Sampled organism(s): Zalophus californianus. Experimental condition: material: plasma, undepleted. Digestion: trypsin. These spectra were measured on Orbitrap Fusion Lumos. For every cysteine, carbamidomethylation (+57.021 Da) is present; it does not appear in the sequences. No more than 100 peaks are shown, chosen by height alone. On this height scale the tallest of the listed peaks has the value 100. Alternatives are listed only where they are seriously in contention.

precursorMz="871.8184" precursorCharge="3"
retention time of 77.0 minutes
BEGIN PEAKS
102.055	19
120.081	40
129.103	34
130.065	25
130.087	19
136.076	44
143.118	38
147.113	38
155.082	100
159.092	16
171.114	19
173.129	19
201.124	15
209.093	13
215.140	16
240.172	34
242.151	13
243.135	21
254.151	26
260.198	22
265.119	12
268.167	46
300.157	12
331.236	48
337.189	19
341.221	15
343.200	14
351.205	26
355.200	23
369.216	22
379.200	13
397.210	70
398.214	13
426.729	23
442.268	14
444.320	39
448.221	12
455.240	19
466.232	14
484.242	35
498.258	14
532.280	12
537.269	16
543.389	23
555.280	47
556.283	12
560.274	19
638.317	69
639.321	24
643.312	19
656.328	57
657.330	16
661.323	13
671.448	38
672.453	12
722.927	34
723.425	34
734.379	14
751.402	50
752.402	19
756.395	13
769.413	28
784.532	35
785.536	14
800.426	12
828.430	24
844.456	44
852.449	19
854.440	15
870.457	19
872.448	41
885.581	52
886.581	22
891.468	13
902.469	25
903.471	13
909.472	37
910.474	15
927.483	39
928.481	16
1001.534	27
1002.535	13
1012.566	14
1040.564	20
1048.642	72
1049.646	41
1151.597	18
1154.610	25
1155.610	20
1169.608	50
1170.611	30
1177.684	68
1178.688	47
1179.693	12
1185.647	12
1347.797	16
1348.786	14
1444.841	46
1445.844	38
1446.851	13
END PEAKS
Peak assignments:
147.11	y1
260.20	y2
331.24	y3
444.32	y4
543.39	y5
671.45	y6
784.53	y7
885.58	y8
1048.64	y9
1177.68	y10
1347.80	y12
1444.84	y13
722.93	y13++
155.08	b2
254.15	b3
355.20	b4
484.24	b5
555.28	b6
656.33	b7
769.41	b8
927.48	b10
1040.56	b11
1169.61	b12
129.10	y1-H2O
130.09	y1-NH3
337.19	b4-H2O
466.23	b5-H2O
537.27	b6-H2O
638.32	b7-H2O
751.40	b8-H2O
852.45	b9-H2O
909.47	b10-H2O
1151.60	b12-H2O
1012.57	a11
143.12	internal-GL-CO
171.11	internal-GL
173.13	internal-VT-CO
201.12	internal-VT
215.14	internal-TI
242.15	internal-IQ
243.14	internal-LE
265.12	internal-YT
268.17	internal-PGI
300.16	internal-GLE
341.22	internal-IQV
343.20	internal-TIQ
397.21	internal-GLEP
442.27	internal-TIQV
560.27	internal-PGIEY
661.32	internal-PGIEYT
102.06	E immonium
136.08	Y immonium
398.21	internal-GLEP M+1
556.28	b6 M+1
639.32	b7-H2O M+1
657.33	b7 M+1
672.45	y6 M+1
723.43	y13++ M+1
752.40	b8-H2O M+1
785.54	y7 M+1
886.58	y8 M+1
910.47	b10-H2O M+1
928.48	b10 M+1
1049.65	y9 M+1
1170.61	b12 M+1
1178.69	y10 M+1
1179.69	y10 M+2
1445.84	y13 M+1
1446.85	y13 M+2
Peptide: PGVTEATITGLEPGIEYTIQVIALK
Confidence: 0.99
Formula: C119H197N27O38
Calculated monoisotopic mass: 2612.4313 Da
Intensity explained: 77%
Bonds covered: 21 of 24
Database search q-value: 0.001
From protein: Fibronectin (FN1, A0A6J2CJR6)
Position in protein: 2045-2069
Protein's organism: Zalophus californianus
Precursor neutral mass: 2612.433 Da
Residues whose order the peaks leave open: P1-G2, T9-G10, G14-I15